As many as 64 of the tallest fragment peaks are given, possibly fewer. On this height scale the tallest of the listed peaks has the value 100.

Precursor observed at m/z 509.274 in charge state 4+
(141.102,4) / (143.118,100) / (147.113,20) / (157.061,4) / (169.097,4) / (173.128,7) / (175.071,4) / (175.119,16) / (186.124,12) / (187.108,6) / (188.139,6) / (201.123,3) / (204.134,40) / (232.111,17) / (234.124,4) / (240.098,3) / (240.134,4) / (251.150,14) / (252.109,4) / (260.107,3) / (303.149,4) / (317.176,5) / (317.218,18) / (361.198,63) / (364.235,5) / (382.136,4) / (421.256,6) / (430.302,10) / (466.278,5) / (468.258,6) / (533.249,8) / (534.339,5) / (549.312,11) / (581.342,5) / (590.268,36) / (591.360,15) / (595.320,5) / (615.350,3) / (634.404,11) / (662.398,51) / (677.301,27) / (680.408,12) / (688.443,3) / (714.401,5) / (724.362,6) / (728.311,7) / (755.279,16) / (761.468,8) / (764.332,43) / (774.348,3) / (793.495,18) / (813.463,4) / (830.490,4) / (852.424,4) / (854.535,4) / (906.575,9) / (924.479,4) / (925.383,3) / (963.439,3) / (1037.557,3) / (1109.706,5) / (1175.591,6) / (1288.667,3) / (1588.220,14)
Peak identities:
y1	147.11
y2	204.13
y3	317.22
y4	430.30
y8	854.54
y10	1109.71
b7	925.38
y2-H2O	186.12
y2-NH3	187.11
a1	143.12
a2	303.15
HED internal	382.14
DVRP internal	468.26
Call: [+57.0215]-LC[+57.0215]VNHEDVRPDIVLLGK
Confidence: 35%
Also possible: n/a
Observed mass: 2033.067 Da

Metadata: Sample: Schistosoma mansoni. Sample conditions: material: esophageal fragment; time: adult, 45 days after mouse infection. The proteins were cleaved with trypsin.